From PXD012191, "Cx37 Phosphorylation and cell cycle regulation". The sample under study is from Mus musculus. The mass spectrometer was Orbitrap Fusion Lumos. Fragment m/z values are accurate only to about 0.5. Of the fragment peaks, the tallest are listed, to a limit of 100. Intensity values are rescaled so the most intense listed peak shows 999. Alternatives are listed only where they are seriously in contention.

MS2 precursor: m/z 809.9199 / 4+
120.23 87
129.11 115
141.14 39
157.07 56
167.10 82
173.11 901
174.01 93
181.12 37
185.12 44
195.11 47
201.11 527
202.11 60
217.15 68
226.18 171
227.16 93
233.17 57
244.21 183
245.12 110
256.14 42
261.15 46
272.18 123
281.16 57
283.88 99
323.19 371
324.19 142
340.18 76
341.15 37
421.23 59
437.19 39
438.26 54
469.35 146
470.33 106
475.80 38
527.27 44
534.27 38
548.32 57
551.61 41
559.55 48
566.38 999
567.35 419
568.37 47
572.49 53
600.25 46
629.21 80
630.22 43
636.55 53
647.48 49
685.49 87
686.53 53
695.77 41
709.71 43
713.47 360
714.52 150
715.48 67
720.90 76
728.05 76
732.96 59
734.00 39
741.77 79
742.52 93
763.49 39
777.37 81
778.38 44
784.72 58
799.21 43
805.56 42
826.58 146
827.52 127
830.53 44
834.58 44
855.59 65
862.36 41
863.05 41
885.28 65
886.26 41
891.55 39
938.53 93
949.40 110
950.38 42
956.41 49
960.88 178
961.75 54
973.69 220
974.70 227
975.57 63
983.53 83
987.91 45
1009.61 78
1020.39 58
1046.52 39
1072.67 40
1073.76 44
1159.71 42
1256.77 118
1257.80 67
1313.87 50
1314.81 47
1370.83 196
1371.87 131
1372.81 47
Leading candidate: unassigned
Neutral mass: 3235.650 Da